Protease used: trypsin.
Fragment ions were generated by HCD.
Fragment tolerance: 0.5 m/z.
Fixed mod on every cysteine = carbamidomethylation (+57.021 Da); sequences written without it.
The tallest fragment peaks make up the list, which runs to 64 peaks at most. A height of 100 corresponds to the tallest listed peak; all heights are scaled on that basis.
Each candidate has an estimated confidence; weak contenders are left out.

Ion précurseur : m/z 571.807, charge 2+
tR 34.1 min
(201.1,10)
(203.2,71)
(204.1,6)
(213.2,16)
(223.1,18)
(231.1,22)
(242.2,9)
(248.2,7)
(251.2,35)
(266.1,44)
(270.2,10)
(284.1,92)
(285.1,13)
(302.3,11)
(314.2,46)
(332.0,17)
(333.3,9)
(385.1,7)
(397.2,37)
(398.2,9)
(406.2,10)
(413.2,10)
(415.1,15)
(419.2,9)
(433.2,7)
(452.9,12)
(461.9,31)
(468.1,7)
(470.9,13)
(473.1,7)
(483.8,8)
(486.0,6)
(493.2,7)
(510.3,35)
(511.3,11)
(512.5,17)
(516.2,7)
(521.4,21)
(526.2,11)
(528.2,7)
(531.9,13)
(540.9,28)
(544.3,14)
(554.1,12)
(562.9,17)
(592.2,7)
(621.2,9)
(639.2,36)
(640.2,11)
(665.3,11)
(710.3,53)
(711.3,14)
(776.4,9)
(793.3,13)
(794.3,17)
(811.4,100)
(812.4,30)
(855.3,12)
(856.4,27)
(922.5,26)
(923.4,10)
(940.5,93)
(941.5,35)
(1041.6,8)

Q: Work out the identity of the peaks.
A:
- y7, 811.4
- y8, 940.5
- y2, 284.1
- b2, 203.2
- y6, 710.3
- b3-H2O, 314.2
- y2-H2O, 266.1
- y3, 397.2
- y5, 639.2
- y8 13C, 941.5
- y4, 510.3
- y7 13C, 812.4
- y8-H2O, 922.5
- y9++, 521.4
- b3, 332.0
- p-H2O++, 562.9
- b4-H2O, 415.1
- y6 13C, 711.3
- y8++, 470.9
- y5 13C, 640.2
- y4 13C, 511.3
- y7++, 406.2
- y3 13C, 398.2
- y9, 1041.6
- b4, 433.2
- y4-NH3, 493.2
- b5-H2O, 486.0

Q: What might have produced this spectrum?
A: TTETAELLHK
Confidence in the match: very high, 99%

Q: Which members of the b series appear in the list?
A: b2, b3 and b4.

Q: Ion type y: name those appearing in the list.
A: y2, y3, y4, y5, y6, y7, y8 and y9.

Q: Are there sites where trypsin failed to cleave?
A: Count: 0.

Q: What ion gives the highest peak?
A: The ion at m/z 811.4 is y7, corresponding to the last 7 residues (TAELLHK), charge 1+.